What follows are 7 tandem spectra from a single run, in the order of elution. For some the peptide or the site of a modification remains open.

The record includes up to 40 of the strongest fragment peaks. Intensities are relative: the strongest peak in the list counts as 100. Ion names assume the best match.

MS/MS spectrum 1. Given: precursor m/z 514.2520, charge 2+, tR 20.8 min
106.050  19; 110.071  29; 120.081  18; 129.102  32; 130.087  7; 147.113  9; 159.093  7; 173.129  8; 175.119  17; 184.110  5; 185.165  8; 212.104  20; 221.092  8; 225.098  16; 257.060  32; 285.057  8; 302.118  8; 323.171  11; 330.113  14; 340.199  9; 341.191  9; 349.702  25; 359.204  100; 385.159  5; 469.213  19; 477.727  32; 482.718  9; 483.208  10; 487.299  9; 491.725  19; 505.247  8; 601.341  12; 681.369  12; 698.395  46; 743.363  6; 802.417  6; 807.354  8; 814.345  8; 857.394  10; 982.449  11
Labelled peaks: 175.119 is y_1+ +R | 359.204 is y_3+ +PS | 487.299 is y_4+ +K | 601.341 is y_5+ +N | 698.395 is y_6+ +P | 349.702 is y_6++ | 330.113 is b_2+ +C[+125.0477]T | 341.191 is y_3-H2O+ | 681.369 is y_6-NH3+ | 302.118 is a_2+ | 505.247 is parent-H2O++ | 340.199 is int PNK
Likeliest peptide: C[+125.0477]TPNKPSR - fairly confident, 90%

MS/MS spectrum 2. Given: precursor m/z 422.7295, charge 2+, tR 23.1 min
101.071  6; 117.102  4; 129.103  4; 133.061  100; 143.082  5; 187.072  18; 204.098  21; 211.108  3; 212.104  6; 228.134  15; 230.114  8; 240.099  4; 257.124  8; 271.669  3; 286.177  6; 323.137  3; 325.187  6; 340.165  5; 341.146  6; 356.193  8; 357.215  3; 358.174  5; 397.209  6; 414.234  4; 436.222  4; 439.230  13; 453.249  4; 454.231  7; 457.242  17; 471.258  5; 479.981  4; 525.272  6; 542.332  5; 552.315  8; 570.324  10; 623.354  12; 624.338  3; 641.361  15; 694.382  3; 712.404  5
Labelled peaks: 133.061 is y_1+ +N | 204.098 is y_2+ +A | 228.134 is b_2+ +VQ | 356.193 is b_3+ +Q | 457.242 is b_4+ +T | 570.324 is b_5+ +L | 641.361 is b_6+ +A | 712.404 is b_7+ +A | 187.072 is y_2-NH3+ | 257.124 is y_3-H2O+ | 471.258 is y_5-H2O+ | 211.108 is b_2-NH3+ | 439.230 is b_4-H2O+ | 552.315 is b_5-H2O+ | 623.354 is b_6-H2O+ | 624.338 is b_6-NH3+ | 542.332 is a_5+ | 143.082 is int AA | 212.104 is int QT-H2O | 230.114 is int QT | 286.177 is int TLA | 340.165 is int QQT-H2O | 357.215 is int TLAA | 358.174 is int QQT | 414.234 is int QTLA | 101.071 is imm. Q
Likeliest peptide: VQQTLAAN - confident, 99%

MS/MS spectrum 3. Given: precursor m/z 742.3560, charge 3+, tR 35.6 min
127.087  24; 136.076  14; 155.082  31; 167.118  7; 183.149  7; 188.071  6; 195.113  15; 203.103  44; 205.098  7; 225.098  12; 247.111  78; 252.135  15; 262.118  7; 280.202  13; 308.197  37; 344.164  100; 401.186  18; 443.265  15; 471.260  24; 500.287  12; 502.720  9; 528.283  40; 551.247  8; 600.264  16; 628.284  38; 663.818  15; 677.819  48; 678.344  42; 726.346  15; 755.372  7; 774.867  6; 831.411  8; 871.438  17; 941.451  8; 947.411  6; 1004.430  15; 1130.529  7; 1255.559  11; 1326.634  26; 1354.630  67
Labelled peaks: 247.111 is y_2+ +PM | 344.164 is y_3+ +P | 401.186 is y_4+ +G | 871.438 is y_8+ | 225.098 is b_2+ +SH | 600.264 is b_5+ +HTH | 947.411 is b_8+ +PSY | 1004.430 is b_9+ +G | 502.720 is b_9++ | 551.247 is b_10++ +P | 1255.559 is b_12+ +PG | 628.284 is b_12++ | 1354.630 is b_13+ +V | 677.819 is b_13++ | 726.346 is b_14++ +P | 774.867 is b_15++ +P | 831.411 is b_16++ +L | 941.451 is b_18++ +YG | 1326.634 is a_13+ | 127.087 is int GP-CO | 155.082 is int GP | 167.118 is int PP-CO | 195.113 is int PP | 252.135 is int GPP | 308.197 is int PPL | 471.260 is int PPLY | 528.283 is int PPLYG | 136.076 is imm. Y
Likeliest peptide: SHHTHPSYGPPGVPPLYGPPM - confident, 99%

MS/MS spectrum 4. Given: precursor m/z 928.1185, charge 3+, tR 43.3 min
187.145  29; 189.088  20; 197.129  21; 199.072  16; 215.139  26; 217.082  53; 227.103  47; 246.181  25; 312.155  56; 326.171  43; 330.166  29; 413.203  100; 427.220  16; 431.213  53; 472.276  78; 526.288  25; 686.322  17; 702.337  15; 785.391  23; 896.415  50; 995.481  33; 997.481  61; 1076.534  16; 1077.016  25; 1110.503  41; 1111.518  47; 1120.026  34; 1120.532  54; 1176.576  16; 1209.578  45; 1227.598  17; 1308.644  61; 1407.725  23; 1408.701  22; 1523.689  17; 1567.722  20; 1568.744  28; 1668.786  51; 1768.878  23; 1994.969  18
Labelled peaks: 1111.518 is y_10+ | 1567.722 is y_15+ | 1120.026 is y_22++ | 1120.532 is y_22++ isotope
Likeliest peptide: QATLESAELEAAQEAGAQPPPSQSQDK with an M+1 precursor - doubtful, 35%

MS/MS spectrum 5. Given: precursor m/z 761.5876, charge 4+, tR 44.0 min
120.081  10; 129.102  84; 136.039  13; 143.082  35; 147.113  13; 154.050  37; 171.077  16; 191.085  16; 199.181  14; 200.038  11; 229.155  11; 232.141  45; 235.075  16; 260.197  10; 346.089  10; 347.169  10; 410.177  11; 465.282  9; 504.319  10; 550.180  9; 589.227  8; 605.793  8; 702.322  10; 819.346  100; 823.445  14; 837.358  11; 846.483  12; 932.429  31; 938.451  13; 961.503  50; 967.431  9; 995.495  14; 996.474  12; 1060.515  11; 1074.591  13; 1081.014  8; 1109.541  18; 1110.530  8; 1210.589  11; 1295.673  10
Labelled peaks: 232.141 is y_2+ +GR | 347.169 is y_3+ +N[+0.9840] | 819.346 is y_6+ +PC[+125.0477]F | 410.177 is y_6++ | 932.429 is y_7+ +L | 1060.515 is y_8+ +K | 967.431 is y_16++ | 1081.014 is y_18++ +VK | 235.075 is b_2+ +SM[+15.9949] | 171.077 is b_2-CH4SO+ | 346.089 is int DDD | 120.081 is imm. F
Likeliest peptide: SM[+15.9949]DDDFGVVKEEISDDNAKLPC[+125.0477]FN[+0.9840]GR - fairly confident, 90%

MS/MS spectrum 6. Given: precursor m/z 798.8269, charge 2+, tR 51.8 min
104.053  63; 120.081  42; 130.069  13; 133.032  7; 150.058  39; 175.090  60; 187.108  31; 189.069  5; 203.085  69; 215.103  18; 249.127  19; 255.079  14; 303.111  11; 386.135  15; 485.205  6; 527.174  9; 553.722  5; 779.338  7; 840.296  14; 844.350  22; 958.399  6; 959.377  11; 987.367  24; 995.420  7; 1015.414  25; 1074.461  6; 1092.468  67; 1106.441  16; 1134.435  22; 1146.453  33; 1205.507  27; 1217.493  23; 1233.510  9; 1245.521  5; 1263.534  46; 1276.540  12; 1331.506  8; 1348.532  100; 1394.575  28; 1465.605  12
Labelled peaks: 150.058 is y_1+ +M | 249.127 is y_2+ +V | 995.420 is y_8+ | 1092.468 is y_9+ +P | 1263.534 is y_11+ +GN | 1394.575 is y_12+ +M | 1465.605 is y_13+ +A | 203.085 is b_2+ +MA | 840.296 is b_8+ | 987.367 is b_9+ +F | 1134.435 is b_10+ +F | 1233.510 is b_11+ +V | 1348.532 is b_12+ +D | 1074.461 is y_9-H2O+ | 1245.521 is y_11-H2O+ | 1331.506 is b_12-NH3+ | 175.090 is a_2+ | 959.377 is a_9+ | 1106.441 is a_10+ | 1205.507 is a_11+ | 187.108 is int VD-CO | 189.069 is int MG | 215.103 is int VD | 303.111 is int MGN | 386.135 is int SE[Cation:Na]F | 104.053 is imm. M | 120.081 is imm. F
Likeliest peptide: MAMGNPSEFFVDVM with a sodium ion in place of a proton (+21.982 Da); the site is not settled - fairly confident, 90%

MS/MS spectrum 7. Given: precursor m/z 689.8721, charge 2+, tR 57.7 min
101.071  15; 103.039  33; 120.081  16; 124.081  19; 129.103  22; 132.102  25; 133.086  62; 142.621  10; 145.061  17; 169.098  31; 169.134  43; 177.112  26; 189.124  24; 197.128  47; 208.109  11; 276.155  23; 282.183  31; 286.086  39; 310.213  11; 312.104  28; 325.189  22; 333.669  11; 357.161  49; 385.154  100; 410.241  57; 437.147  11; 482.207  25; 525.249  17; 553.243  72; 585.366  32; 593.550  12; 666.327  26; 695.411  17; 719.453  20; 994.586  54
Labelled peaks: 132.102 is y_1+ +L | 189.124 is y_2+ +G | 276.155 is y_3+ +S | 585.366 is y_6+ +PVL | 994.586 is y_10+ | 286.086 is b_2+ +C[+125.0477]G | 385.154 is b_3+ +V | 482.207 is b_4+ +P | 553.243 is b_5+ +A | 666.327 is b_6+ +I | 695.411 is y_7-H2O+ | 357.161 is a_3+ | 525.249 is a_5+ | 145.061 is int SG | 169.098 is int PA | 169.134 is int VP-CO | 197.128 is int VP | 282.183 is int PAI | 310.213 is int PVL | 325.189 is int QPV | 410.241 is int PAIQ | 101.071 is imm. Q
Likeliest peptide: C[+125.0477]GVPAIQPVLSGL - fairly confident, 90%

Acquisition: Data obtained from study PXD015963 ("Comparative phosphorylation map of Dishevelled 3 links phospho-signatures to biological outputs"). The sample derives from Homo sapiens. Proteolysis was carried out with trypsin. Instrument = LTQ Orbitrap Elite; fragmentation = HCD.